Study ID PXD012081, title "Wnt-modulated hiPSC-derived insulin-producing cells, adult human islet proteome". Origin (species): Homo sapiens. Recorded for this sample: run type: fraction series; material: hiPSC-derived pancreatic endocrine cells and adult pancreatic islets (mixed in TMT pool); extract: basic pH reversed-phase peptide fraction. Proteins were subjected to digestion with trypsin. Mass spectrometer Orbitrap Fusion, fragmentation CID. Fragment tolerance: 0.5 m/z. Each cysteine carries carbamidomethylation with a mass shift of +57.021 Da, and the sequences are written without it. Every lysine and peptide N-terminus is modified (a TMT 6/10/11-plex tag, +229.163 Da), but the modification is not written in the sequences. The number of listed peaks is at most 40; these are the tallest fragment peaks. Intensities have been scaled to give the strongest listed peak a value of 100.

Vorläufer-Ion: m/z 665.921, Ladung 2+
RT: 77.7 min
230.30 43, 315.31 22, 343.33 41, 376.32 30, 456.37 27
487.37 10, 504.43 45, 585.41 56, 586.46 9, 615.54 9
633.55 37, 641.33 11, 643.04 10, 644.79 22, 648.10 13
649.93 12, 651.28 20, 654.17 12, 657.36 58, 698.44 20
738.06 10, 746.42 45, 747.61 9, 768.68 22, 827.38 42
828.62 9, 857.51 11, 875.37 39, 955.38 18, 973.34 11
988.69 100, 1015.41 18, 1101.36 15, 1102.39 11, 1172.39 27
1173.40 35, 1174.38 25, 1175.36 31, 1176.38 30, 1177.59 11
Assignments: 376.32 = y1 +K; 504.43 = y2 +Q; 633.55 = y3 +E; 746.42 = y4 +L; 875.37 = y5 +E; 988.69 = y6 +I; 343.33 = b1 +I; 456.37 = b2 +I; 585.41 = b3 +E; 698.44 = b4 +L; 827.38 = b5 +E; 955.38 = b6 +Q; 487.37 = y2-NH3; 615.54 = y3-H2O; 857.51 = y5-H2O; 315.31 = a1; 657.36 = precursor-H2O^2; 586.46 = b3+i; 747.61 = y4+i
Best match: IIELEQK
P(correct): 99%
Alternatives: none
Mods: only the fixed ones; Matched intensity: 61%; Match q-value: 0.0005; From protein: Cytospin-B (SPECC1, Q5M775); Location: 463-469; Order not fixed by the main ion series: none